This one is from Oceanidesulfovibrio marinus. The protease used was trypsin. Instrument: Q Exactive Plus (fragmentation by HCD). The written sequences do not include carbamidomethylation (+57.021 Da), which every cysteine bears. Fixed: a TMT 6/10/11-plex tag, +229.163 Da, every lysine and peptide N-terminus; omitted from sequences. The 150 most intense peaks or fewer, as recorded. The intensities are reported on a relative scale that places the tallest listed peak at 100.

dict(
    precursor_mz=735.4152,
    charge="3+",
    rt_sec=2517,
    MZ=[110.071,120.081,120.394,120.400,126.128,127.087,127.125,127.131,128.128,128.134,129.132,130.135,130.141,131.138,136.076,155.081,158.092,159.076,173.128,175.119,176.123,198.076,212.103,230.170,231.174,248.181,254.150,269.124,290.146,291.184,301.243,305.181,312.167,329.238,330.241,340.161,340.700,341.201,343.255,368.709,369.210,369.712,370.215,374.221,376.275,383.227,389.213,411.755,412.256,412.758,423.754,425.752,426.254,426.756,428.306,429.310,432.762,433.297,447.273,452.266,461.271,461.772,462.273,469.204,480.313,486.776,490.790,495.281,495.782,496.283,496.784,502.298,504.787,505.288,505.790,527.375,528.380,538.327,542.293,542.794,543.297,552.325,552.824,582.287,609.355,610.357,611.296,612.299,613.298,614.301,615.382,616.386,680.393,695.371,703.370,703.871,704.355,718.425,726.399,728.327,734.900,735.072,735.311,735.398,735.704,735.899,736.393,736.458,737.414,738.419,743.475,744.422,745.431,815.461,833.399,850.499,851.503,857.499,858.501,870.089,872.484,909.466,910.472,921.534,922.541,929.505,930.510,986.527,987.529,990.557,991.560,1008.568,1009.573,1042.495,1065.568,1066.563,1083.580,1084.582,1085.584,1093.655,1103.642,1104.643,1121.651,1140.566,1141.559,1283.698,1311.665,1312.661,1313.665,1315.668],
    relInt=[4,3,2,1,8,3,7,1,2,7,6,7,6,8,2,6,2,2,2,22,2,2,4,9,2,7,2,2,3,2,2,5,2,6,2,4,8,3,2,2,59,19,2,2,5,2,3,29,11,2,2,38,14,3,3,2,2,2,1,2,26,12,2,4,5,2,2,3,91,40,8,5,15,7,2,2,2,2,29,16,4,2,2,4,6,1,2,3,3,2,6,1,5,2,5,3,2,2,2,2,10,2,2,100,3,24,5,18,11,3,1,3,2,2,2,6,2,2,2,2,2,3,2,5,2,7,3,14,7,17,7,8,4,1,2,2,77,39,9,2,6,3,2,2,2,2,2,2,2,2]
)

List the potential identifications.
#1 LHEAGLASIPGGGAEILVDR [0.99]

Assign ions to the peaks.
m/z 110.071: Imm-H
m/z 126.128: tag reporter
m/z 127.087: int PG-CO
m/z 127.125: tag reporter
m/z 127.131: tag reporter
m/z 128.128: tag reporter
m/z 128.134: tag reporter
m/z 129.132: tag reporter
m/z 130.135: tag reporter
m/z 130.141: tag reporter
m/z 131.138: tag reporter
m/z 155.081: int PG
m/z 158.092: y_1-NH3
m/z 159.076: int AS
m/z 175.119: y_1
m/z 176.123: y_1 isotope
m/z 212.103: int PGG
m/z 230.170: intact tag
m/z 231.174: intact tag isotope
m/z 269.124: int PGGG
m/z 290.146: y_2
m/z 305.181: b_3++
m/z 340.161: int PGGGA
m/z 340.700: b_4++
m/z 341.201: b_4++ isotope
m/z 343.255: b_1
m/z 369.210: b_5++
m/z 369.712: b_5++ isotope
m/z 370.215: b_5++ 2nd isotope
m/z 389.213: y_3
m/z 425.752: b_6++
m/z 426.254: b_6++ isotope
m/z 426.756: b_6++ 2nd isotope
m/z 452.266: b_7-H2O++
m/z 461.271: b_7++
m/z 461.772: b_7++ isotope
m/z 462.273: b_7++ 2nd isotope
m/z 469.204: int PGGGAE
m/z 480.313: b_2
m/z 495.782: b_8-H2O++
m/z 496.283: b_8-H2O++ isotope
m/z 496.784: b_8-H2O++ 2nd isotope
m/z 502.298: y_4
m/z 504.787: b_8++
m/z 505.288: b_8++ isotope
m/z 505.790: b_8++ 2nd isotope
m/z 542.293: y_11++
m/z 542.794: y_11++ isotope
m/z 543.297: y_11++ 2nd isotope
m/z 552.325: b_9-H2O++
m/z 552.824: b_9-H2O++ isotope
m/z 609.355: b_3
m/z 610.357: b_3 isotope
m/z 615.382: y_5
m/z 616.386: y_5 isotope
m/z 680.393: b_4
m/z 737.414: b_5
m/z 738.419: b_5 isotope
m/z 744.422: y_6
m/z 745.431: y_6 isotope
m/z 815.461: y_7
m/z 850.499: b_6
m/z 851.503: b_6 isotope
m/z 872.484: y_8
m/z 921.534: b_7
m/z 922.541: b_7 isotope
m/z 929.505: y_9
m/z 930.510: y_9 isotope
m/z 986.527: y_10
m/z 987.529: y_10 isotope
m/z 990.557: b_8-H2O
m/z 991.560: b_8-H2O isotope
m/z 1008.568: b_8
m/z 1009.573: b_8 isotope
m/z 1065.568: y_11-H2O
m/z 1066.563: y_11-H2O isotope
m/z 1083.580: y_11
m/z 1084.582: y_11 isotope
m/z 1085.584: y_11 2nd isotope
m/z 1093.655: a_9
m/z 1103.642: b_9-H2O
m/z 1104.643: b_9-H2O isotope
m/z 1121.651: b_9
m/z 1283.698: y_13